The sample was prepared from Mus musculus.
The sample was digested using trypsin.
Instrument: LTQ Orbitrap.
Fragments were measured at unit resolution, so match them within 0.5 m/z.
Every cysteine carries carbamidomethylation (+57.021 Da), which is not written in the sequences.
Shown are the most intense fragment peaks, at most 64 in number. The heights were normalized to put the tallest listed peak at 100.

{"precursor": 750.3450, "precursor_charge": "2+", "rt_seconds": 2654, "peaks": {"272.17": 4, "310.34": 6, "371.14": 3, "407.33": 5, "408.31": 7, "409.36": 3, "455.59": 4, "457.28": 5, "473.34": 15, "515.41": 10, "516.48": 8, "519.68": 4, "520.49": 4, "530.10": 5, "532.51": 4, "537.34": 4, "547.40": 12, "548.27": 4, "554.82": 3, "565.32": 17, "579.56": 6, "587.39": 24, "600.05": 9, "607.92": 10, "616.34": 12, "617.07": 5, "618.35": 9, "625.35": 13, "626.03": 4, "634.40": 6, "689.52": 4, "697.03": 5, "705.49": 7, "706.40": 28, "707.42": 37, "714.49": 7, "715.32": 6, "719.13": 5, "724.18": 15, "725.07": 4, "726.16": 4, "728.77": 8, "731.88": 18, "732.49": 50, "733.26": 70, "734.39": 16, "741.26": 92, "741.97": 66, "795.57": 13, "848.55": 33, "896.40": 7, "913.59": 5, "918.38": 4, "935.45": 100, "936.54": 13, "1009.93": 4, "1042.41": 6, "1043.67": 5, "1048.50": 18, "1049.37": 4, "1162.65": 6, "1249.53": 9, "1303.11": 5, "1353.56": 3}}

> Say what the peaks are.
- y3, 473.34
- y4, 587.39
- y6, 848.55
- y7, 935.45
- y8, 1048.50
- y10, 1249.53
- y10(2+), 625.35
- b5, 565.32
- b8, 913.59
- y7-NH3, 918.38
- y10-H2O(2+), 616.34
- b5-H2O, 547.40
- b6-H2O, 634.40
- b8-NH3, 896.40
- a5, 537.34
- precursor-H2O(2+), 741.26
- y7+i, 936.54
- y8+i, 1049.37

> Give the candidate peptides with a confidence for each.
* YSSNLSNFNYER[Label:13C(6)] (99%)

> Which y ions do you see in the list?
y3, y4, y6, y7, y8 and y10.

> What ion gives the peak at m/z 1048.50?
That peak, m/z 1048.50, is y8: the last 8 residues (LSNFNYER), charge 1+.

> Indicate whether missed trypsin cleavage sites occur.
The peptide contains none.

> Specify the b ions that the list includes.
b5 and b8.